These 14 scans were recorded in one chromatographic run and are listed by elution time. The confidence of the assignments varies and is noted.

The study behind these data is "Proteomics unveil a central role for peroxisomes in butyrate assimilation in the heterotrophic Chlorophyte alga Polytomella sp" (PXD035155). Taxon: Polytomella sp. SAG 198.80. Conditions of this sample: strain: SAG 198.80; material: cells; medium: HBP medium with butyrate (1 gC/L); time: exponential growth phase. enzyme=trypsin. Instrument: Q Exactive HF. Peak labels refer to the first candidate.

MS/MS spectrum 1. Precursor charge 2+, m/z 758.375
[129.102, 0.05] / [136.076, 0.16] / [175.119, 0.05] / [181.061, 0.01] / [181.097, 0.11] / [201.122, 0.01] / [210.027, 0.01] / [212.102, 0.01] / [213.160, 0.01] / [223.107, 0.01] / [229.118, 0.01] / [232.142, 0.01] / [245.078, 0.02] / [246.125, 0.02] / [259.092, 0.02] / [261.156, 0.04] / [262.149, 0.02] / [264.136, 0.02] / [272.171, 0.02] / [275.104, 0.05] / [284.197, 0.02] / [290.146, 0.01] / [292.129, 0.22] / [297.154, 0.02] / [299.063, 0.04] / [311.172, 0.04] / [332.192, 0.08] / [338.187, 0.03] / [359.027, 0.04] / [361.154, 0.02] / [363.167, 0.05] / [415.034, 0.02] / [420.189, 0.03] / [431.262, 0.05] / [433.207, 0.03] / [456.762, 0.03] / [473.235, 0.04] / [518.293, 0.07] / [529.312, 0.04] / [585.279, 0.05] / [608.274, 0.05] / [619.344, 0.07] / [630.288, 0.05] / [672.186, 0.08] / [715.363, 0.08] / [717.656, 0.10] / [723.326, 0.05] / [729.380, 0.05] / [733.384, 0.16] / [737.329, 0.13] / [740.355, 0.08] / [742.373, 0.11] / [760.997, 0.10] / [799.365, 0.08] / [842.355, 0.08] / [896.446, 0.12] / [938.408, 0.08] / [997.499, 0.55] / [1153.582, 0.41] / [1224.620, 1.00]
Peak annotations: 261.16 (y_2 +NK) | 332.19 (y_3 +A) | 431.26 (y_4 +V) | 518.29 (y_5 +S) | 619.34 (y_6 +T) | 733.38 (y_7 +N) | 896.45 (y_8 +Y) | 997.50 (y_9 +T) | 1153.58 (y_11 +GV) | 1224.62 (y_12 +A) | 292.13 (b_2 +YQ) | 363.17 (b_3 +A) | 420.19 (b_4 +G) | 129.10 (y_1-H2O) | 275.10 (b_2-NH3) | 264.14 (a_2) | 201.12 (internal-VT) | 136.08 (immonium Y)
Rank 1: YQAGVTYNTSVANK
Estimated probability: 0.99
Chemical formula: C66H102N18O23 | Monoisotopic mass: 1514.7365 Da | Matched intensity: 62% | Neutral mass: 1514.735 Da

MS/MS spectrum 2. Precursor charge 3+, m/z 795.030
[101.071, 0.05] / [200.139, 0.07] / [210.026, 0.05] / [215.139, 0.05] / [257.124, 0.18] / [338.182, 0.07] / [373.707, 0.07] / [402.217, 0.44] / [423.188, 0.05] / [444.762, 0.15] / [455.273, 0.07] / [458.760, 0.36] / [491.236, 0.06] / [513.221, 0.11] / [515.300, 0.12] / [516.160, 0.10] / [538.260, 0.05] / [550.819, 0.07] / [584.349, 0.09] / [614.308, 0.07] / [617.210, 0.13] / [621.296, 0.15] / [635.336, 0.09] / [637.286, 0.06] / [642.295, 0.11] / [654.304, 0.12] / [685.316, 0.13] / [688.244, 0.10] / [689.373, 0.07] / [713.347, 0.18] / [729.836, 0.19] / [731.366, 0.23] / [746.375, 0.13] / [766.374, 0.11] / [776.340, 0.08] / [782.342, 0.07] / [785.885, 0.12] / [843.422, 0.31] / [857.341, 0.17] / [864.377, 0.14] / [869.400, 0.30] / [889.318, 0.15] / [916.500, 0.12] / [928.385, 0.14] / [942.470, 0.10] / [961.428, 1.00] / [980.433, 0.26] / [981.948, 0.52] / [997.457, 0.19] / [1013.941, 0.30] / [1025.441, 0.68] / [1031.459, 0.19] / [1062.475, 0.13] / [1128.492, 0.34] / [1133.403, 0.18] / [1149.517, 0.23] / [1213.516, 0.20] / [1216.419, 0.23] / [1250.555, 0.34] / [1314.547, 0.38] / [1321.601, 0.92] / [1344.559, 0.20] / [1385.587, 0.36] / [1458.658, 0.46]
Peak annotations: 338.18 (y_2 +YR) | 538.26 (y_4 +AE) | 857.34 (y_7 +GDM[Oxidation]) | 928.39 (y_8 +A) | 1025.44 (y_9 +P) | 513.22 (y_9^2) | 1213.52 (y_11 +ST) | 1314.55 (y_12 +T) | 1385.59 (y_13 +A) | 1013.94 (y_19^2) | 257.12 (b_3 +AGQ) | 621.30 (y_5-CH4SO) | 864.38 (y_8-CH4SO) | 1149.52 (y_11-CH4SO) | 1250.56 (y_12-CH4SO) | 1321.60 (y_13-CH4SO) | 1458.66 (y_14-CH4SO) | 981.95 (y_19-CH4SO^2) | 101.07 (a_2)
Rank 1: AGQVGYVNAHATSTPAGDM[Oxidation]AEYR picked at isotope +1
Estimated probability: 0.90
Chemical formula: C100H152N30O36S | Monoisotopic mass: 2381.0706 Da | Matched intensity: 42% | Neutral mass: 2382.068 Da (M+1 peak)

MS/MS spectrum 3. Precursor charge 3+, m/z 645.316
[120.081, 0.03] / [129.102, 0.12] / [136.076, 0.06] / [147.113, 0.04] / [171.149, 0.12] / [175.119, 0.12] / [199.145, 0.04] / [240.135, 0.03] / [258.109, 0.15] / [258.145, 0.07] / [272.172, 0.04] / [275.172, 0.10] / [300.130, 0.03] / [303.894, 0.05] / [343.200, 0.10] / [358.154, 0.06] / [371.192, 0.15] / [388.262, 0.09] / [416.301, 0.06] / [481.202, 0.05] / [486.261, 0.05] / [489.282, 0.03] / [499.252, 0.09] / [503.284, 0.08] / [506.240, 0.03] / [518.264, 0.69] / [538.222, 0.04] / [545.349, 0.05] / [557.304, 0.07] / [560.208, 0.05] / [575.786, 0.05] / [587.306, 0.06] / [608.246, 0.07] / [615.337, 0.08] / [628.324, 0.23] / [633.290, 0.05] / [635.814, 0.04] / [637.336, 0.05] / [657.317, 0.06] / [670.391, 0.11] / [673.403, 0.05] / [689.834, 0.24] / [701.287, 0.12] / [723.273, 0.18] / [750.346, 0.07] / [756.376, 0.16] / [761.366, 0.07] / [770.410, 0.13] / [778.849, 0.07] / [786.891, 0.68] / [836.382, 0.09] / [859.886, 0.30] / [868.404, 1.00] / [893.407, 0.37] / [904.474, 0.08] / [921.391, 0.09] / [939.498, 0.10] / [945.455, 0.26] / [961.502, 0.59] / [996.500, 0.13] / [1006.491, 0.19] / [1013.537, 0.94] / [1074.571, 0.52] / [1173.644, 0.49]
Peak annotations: 175.12 (y_1 +R) | 416.30 (y_3 +LK) | 545.35 (y_4 +E) | 673.40 (y_5 +Q) | 1013.54 (y_8 +PEN) | 575.79 (y_9^2 +D[Cation:Na]) | 633.29 (y_10^2 +D) | 689.83 (y_11^2 +L) | 868.40 (y_14^2 +YGH) | 199.15 (b_2 +VV) | 770.41 (y_6-NH3) | 996.50 (y_8-NH3) | 859.89 (y_14-NH3^2) | 171.15 (a_2) | 358.15 (internal-YGH) | 371.19 (internal-QEL) | 136.08 (immonium Y)
Rank 1: VVYGHLDDPENQELKR with a sodium ion in place of a proton (+21.982 Da) (unlocalised)
Estimated probability: 0.90
Neutral mass: 1932.926 Da

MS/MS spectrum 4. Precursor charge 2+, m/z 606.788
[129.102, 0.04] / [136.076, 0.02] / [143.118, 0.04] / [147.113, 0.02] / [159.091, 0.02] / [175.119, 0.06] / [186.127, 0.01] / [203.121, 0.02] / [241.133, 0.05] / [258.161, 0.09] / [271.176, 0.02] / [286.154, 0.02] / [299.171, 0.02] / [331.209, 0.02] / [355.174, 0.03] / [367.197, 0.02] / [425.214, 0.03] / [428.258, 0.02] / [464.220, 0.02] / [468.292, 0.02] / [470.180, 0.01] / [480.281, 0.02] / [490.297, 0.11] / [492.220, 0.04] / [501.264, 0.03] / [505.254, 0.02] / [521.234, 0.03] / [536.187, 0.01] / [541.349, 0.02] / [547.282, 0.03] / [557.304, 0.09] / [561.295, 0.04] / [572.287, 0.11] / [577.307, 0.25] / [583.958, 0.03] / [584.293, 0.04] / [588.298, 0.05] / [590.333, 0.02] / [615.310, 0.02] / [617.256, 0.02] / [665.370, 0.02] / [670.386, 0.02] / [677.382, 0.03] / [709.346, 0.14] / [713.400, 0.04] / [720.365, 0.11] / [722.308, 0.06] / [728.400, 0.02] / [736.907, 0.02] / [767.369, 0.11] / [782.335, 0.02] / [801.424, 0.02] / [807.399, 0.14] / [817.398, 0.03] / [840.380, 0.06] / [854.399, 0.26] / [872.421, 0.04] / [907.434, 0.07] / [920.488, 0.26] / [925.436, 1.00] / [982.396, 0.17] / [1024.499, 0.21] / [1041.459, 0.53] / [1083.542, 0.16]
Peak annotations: 175.12 (y_1 +R) | 425.21 (y_3 +YS) | 572.29 (y_4 +F) | 709.35 (y_5 +H) | 355.17 (y_5^2) | 840.38 (y_6 +M) | 1041.46 (y_9 +GGS) | 521.23 (y_9^2) | 143.12 (a_2) | 136.08 (immonium Y)
Rank 1: GIGGSMHFYSR picked at isotope +1
Estimated probability: 0.99
Chemical formula: C53H78N16O15S | Monoisotopic mass: 1210.5553 Da | Matched intensity: 20% | Neutral mass: 1211.561 Da (M+1 peak)

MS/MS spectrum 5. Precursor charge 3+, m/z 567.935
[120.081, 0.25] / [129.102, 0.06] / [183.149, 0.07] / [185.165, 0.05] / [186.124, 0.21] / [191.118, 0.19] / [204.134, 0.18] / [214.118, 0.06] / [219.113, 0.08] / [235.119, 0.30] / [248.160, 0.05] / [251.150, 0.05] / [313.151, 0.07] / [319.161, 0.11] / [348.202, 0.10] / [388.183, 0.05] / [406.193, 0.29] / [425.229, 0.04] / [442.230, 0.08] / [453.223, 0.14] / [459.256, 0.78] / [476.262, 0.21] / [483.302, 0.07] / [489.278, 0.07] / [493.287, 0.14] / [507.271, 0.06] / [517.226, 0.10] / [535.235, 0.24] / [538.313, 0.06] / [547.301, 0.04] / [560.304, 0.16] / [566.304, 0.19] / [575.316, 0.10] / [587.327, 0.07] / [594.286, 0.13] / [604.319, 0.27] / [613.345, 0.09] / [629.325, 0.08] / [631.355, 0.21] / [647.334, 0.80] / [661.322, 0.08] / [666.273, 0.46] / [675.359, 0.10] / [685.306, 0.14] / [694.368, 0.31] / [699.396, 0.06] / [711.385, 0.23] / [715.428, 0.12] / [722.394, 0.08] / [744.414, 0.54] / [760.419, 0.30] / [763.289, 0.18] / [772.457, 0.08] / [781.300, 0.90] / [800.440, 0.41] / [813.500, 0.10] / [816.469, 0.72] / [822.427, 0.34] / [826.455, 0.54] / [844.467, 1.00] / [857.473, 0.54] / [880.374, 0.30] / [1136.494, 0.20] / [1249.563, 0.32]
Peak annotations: 204.13 (y_2 +GK) | 319.16 (y_3 +N[Deamidated]) | 406.19 (y_4 +S) | 535.24 (y_5 +E) | 666.27 (y_6 +M) | 781.30 (y_7 +D) | 880.37 (y_8 +V) | 1136.49 (y_10 +QQ) | 1249.56 (y_11 +I) | 219.11 (b_2 +FA) | 453.22 (b_4 +PH) | 566.30 (b_5 +I) | 694.37 (b_6 +Q) | 822.43 (b_7 +Q) | 129.10 (y_1-H2O) | 186.12 (y_2-H2O) | 388.18 (y_4-H2O) | 517.23 (y_5-H2O) | 763.29 (y_7-H2O) | 685.31 (y_12-NH3^2) | 191.12 (a_2) | 425.23 (a_4) | 538.31 (a_5) | 348.20 (internal-PHI) | 476.26 (internal-PHIQ) | 507.27 (internal-HIQQ) | 604.32 (internal-PHIQQ) | 120.08 (immonium F)
Rank 1: FAPHIQQVDMESN[Deamidated]GK
Estimated probability: 0.99
Chemical formula: C73H112N20O25S | Monoisotopic mass: 1700.7828 Da | Matched intensity: 42% | Neutral mass: 1700.783 Da

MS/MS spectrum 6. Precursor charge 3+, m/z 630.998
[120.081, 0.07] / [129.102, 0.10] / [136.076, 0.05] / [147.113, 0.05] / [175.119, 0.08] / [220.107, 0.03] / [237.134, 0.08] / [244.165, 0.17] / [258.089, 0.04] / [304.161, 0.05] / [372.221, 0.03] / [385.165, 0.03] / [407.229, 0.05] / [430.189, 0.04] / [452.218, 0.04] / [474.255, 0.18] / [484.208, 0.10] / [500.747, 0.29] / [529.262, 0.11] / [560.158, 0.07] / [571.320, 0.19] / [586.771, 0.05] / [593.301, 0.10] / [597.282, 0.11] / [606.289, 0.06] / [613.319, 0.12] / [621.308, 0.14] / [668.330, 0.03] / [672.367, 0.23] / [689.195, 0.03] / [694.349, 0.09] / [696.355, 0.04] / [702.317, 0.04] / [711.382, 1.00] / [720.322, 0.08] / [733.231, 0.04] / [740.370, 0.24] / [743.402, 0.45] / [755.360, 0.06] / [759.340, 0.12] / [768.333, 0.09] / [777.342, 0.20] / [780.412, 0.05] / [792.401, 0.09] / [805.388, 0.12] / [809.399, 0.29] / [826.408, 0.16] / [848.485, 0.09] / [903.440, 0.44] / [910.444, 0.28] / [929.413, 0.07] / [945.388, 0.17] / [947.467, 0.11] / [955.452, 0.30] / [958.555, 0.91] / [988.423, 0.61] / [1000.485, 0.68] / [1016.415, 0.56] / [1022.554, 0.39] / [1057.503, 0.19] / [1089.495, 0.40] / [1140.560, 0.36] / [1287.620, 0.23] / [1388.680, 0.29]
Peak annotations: 175.12 (y_1 +R) | 711.38 (y_5) | 826.41 (y_6 +D) | 955.45 (y_7 +E) | 1140.56 (y_9 +GK) | 1287.62 (y_10 +F) | 1388.68 (y_11 +T) | 694.35 (y_5-NH3) | 430.19 (internal-GKED) | 120.08 (immonium F) | 136.08 (immonium Y)
Rank 1: KTTGITFGKEDPIYYR picked at isotope +2
Estimated probability: 0.90
Chemical formula: C87H133N21O26 | Monoisotopic mass: 1887.9731 Da | Matched intensity: 22% | Neutral mass: 1889.972 Da (M+2 peak)

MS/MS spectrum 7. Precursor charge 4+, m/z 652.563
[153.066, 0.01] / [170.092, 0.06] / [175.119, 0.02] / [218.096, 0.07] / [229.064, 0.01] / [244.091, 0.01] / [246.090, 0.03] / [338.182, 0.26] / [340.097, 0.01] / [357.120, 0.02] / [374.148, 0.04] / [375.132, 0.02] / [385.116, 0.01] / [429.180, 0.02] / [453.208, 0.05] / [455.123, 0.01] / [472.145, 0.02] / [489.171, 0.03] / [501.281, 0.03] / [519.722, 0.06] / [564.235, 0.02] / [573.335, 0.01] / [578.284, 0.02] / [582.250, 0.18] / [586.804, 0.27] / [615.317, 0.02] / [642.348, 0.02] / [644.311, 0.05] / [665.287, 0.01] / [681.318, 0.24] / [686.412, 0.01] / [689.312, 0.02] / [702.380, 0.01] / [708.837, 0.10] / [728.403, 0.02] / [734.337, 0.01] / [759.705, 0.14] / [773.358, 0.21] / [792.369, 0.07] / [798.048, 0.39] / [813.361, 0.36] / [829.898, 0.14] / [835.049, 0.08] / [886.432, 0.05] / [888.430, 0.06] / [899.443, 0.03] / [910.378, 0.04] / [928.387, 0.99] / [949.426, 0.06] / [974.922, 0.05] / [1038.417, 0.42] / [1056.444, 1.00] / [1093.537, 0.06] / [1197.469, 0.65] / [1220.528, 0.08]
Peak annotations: 175.12 (y_1 +R) | 573.34 (y_5) | 702.38 (y_6 +E) | 888.43 (y_8 +GE) | 586.80 (y_10^2 +QR) | 644.31 (y_11^2 +D) | 708.84 (y_12^2 +E) | 773.36 (y_13^2 +E) | 829.90 (y_14^2 +L) | 886.43 (y_15^2 +L) | 759.71 (y_19^3) | 798.05 (y_20^3 +N[Deamidated]) | 949.43 (b_8) | 578.28 (y_10-NH3^2)
Rank 1: SQN[Deamidated]GREYLLEEDQRGEEEVVAR
Estimated probability: 0.80
Competing matches: SQ[Deamidated]NGREYLLEEDQRGEEEVVAR, 0.05
Neutral mass: 2606.223 Da

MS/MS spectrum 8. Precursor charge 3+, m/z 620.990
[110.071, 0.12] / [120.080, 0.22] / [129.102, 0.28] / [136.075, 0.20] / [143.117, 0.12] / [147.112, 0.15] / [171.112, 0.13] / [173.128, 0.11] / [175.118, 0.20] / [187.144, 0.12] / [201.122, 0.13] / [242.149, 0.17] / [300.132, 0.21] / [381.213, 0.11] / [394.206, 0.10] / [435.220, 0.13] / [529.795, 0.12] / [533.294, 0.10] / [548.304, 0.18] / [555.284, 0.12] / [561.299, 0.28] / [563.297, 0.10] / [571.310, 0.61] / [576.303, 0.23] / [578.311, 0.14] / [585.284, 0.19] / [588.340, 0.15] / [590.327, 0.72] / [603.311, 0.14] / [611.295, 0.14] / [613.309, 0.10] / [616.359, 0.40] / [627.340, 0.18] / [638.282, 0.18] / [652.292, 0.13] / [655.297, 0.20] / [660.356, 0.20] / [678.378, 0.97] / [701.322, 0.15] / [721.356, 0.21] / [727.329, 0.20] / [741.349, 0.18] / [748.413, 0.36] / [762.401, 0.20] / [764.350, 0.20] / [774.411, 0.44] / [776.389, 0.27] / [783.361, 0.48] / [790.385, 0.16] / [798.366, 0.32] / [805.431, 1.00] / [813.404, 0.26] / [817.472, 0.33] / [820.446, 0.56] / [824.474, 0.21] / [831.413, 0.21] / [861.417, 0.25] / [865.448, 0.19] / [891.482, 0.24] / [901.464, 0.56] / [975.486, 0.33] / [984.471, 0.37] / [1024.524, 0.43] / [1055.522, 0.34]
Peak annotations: 147.11 (y_1 +K) | 381.21 (y_3 +FS) | 678.38 (y_6 +PSL) | 820.45 (y_8 +AA) | 891.48 (y_9 +A) | 171.11 (b_2 +AV) | 242.15 (b_3 +A) | 129.10 (y_1-H2O) | 143.12 (a_2) | 120.08 (immonium F)
Rank 1: AVAAPSDPSTAAAAPSLFSK picked at isotope +2
Estimated probability: 0.90
Chemical formula: C82H131N21O28 | Monoisotopic mass: 1857.9472 Da | Matched intensity: 18% | Neutral mass: 1859.948 Da (M+2 peak)

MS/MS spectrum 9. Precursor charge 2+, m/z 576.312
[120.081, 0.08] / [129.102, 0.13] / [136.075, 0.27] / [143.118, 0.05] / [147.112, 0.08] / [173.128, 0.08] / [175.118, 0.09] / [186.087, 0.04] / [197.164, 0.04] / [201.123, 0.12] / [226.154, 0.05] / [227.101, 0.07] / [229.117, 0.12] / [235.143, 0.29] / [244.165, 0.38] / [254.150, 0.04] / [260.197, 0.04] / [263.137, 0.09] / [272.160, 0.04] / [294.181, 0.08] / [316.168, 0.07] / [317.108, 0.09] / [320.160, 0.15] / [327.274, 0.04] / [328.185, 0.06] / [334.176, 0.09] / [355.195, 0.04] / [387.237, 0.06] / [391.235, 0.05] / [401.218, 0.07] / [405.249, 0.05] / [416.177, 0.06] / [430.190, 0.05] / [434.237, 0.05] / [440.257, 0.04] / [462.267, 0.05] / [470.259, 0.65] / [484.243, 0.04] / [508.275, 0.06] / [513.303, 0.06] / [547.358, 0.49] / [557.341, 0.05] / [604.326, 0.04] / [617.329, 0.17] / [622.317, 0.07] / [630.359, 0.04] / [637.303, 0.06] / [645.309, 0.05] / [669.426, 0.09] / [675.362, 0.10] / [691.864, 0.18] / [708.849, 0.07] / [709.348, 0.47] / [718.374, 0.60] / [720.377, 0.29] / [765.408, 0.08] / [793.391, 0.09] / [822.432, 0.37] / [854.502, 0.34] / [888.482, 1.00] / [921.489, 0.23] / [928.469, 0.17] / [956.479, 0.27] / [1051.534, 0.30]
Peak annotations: 147.11 (y_1 +K) | 244.17 (y_2 +P) | 470.26 (y_4 +PE) | 617.33 (y_5 +F) | 718.37 (y_6 +T) | 888.48 (y_8 +GI) | 1051.53 (y_9 +Y) | 263.14 (b_2 +VY) | 320.16 (b_3 +G) | 129.10 (y_1-H2O) | 226.15 (y_2-H2O) | 355.20 (y_3-H2O) | 235.14 (a_2) | 227.10 (internal-PE) | 254.15 (internal-GIT-H2O) | 272.16 (internal-GIT) | 334.18 (internal-YGI) | 120.08 (immonium F) | 136.08 (immonium Y)
Rank 1: VYGITFPEPK picked at isotope +1
Estimated probability: 0.99
Chemical formula: C56H83N11O15 | Monoisotopic mass: 1149.6070 Da | Matched intensity: 47% | Neutral mass: 1150.609 Da (M+1 peak)

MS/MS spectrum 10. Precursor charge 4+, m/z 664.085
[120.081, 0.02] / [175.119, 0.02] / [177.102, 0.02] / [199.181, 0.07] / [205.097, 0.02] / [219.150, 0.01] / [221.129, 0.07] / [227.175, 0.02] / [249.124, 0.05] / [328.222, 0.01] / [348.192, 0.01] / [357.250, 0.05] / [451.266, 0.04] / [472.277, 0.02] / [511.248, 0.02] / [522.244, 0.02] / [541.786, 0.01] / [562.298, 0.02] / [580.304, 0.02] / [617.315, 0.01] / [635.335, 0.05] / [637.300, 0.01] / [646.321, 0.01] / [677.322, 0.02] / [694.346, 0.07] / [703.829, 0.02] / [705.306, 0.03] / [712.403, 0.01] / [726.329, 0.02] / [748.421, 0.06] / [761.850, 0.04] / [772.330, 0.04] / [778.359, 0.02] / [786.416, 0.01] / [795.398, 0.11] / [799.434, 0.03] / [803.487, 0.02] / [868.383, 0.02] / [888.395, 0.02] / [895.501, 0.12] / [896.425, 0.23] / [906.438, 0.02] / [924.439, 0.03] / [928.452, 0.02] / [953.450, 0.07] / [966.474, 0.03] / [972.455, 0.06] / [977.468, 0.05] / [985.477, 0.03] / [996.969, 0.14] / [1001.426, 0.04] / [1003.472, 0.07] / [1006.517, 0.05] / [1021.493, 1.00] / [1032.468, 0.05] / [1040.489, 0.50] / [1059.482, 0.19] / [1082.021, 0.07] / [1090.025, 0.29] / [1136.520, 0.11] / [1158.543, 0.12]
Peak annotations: nothing assigned
Rank 1: no confident match
Neutral mass: 2652.311 Da

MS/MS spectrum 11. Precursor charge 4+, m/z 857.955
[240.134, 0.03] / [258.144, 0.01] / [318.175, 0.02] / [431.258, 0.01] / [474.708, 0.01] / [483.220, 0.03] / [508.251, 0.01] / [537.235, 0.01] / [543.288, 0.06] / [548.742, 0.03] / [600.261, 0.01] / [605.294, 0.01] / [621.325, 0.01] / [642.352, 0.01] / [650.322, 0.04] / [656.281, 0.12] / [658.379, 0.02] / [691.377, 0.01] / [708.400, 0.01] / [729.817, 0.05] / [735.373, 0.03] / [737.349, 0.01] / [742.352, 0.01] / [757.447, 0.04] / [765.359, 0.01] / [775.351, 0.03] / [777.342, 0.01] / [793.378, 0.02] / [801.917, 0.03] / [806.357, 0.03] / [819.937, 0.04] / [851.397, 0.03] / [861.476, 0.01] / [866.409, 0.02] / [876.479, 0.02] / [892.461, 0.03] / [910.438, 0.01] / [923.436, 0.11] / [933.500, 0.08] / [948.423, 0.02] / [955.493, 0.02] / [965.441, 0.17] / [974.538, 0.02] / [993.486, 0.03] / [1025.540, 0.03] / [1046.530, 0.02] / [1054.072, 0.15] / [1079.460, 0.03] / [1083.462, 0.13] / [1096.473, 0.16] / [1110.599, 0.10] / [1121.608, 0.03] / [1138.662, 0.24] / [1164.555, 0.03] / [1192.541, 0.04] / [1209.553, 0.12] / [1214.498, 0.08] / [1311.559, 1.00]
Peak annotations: nothing assigned
Rank 1: not identified
Neutral mass: 3427.791 Da

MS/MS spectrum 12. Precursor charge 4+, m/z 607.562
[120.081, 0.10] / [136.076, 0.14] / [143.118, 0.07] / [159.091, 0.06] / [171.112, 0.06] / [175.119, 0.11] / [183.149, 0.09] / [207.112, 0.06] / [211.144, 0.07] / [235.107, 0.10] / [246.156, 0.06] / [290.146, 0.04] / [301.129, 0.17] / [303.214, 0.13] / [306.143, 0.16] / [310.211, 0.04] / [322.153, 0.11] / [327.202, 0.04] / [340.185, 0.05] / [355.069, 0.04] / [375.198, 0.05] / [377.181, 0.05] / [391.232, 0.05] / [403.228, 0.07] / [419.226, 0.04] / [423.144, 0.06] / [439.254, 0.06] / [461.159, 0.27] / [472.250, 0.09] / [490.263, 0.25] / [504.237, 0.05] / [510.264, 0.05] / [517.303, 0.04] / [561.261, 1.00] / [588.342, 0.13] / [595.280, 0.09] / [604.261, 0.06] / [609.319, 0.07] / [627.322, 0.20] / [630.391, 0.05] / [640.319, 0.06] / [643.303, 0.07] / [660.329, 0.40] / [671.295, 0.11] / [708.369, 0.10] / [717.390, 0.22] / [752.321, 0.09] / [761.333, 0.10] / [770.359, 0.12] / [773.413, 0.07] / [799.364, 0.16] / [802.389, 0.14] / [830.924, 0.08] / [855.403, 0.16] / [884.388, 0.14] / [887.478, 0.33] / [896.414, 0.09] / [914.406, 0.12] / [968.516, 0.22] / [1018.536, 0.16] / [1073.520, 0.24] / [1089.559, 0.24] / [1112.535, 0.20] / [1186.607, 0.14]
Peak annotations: 175.12 (y_1 +R) | 246.16 (y_2 +A) | 375.20 (y_3 +E) | 504.24 (y_4 +E) | 561.26 (y_5 +G) | 660.33 (y_6 +V) | 773.41 (y_7 +L) | 301.13 (b_2 +YH) | 461.16 (b_3 +C[Carbamidomethyl]) | 671.30 (b_5 +PI) | 770.36 (b_6 +V) | 643.30 (y_6-NH3) | 322.15 (y_6-NH3^2) | 183.15 (internal-PI-CO) | 211.14 (internal-PI) | 310.21 (internal-PIV) | 327.20 (internal-IVN) | 136.08 (immonium Y) | 159.09 (immonium W)
Rank 1: YHC[Carbamidomethyl]PIVNLDKLWNLVGEEAR picked at isotope +1
Estimated probability: 0.95
Chemical formula: C109H168N30O31S | Monoisotopic mass: 2425.2213 Da | Matched intensity: 37% | Neutral mass: 2426.219 Da (M+1 peak)

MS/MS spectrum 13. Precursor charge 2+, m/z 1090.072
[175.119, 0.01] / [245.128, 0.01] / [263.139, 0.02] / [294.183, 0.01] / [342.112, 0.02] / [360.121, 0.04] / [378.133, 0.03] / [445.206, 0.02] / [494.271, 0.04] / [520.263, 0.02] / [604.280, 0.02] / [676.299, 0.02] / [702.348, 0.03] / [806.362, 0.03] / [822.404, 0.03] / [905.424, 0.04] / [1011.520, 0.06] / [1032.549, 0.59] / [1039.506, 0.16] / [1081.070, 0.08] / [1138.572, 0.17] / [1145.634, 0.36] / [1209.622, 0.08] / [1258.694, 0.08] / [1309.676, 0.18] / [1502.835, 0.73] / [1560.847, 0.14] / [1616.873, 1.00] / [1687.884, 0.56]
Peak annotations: 175.12 (y_1 +R) | 494.27 (y_4 +YGV) | 822.40 (y_7 +AQE) | 1032.55 (y_9 +PL) | 1145.63 (y_10 +L) | 1258.69 (y_11 +I) | 1502.84 (y_13 +PF) | 1616.87 (y_15 +GG) | 1687.88 (y_16 +A) | 378.13 (b_3 +ETM[Oxidation]) | 676.30 (b_7) | 360.12 (b_3-H2O) | 1081.07 (parent-NH3^2) | 245.13 (internal-PF) | 702.35 (internal-PLAQEY)
Rank 1: ETM[Oxidation]IAGGPFILPLAQEYGVR picked at isotope +1
Estimated probability: 0.99
Chemical formula: C99H156N24O29S | Monoisotopic mass: 2177.1191 Da | Matched intensity: 79% | Neutral mass: 2178.129 Da (M+1 peak)

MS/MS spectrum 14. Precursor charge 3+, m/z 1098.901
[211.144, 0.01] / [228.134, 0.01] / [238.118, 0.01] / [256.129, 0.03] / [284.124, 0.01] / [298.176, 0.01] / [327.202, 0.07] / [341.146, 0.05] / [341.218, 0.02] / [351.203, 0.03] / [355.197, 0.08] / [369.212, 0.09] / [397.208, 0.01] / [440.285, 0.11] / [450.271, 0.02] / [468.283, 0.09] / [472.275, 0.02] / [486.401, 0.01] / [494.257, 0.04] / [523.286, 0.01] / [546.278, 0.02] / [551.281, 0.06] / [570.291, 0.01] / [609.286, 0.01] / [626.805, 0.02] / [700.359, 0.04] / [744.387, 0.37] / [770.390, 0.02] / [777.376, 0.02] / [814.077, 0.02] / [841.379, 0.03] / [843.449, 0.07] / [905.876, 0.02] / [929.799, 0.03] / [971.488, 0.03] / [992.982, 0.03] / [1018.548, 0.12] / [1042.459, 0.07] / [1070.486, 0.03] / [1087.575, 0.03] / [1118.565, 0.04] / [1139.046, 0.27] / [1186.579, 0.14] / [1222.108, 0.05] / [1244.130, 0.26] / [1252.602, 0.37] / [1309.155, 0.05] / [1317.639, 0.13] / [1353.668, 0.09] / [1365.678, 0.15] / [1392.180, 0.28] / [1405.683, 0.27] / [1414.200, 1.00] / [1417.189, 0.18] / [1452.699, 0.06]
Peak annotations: 546.28 (y_5) | 744.39 (y_7 +PT) | 843.45 (y_8 +V) | 1186.58 (y_11 +TNQ) | 1317.64 (y_12 +M) | 1139.05 (y_20^2) | 1244.13 (y_22^2 +PI) | 1365.68 (y_25^2 +GGE) | 1414.20 (y_26^2 +P) | 211.14 (b_2 +LP) | 298.18 (b_3 +S) | 369.21 (b_4 +A) | 468.28 (b_5 +V) | 1018.55 (b_11) | 1452.70 (b_15) | 1405.68 (y_26-NH3^2) | 351.20 (b_4-H2O) | 450.27 (b_5-H2O) | 341.22 (a_4) | 440.29 (a_5) | 228.13 (internal-QV) | 238.12 (internal-PSA-H2O) | 256.13 (internal-PSA) | 284.12 (internal-GEP) | 341.15 (internal-PGGE) | 355.20 (internal-PSAV) | 397.21 (internal-GEPI) | 551.28 (internal-PGGEPI)
Rank 1: LPSAVPGGEPIPEGLLWLLMTNQVPTAEQAK with a potassium ion in place of a proton (+37.956 Da); the site is not settled
Estimated probability: 0.40
Neutral mass: 3293.681 Da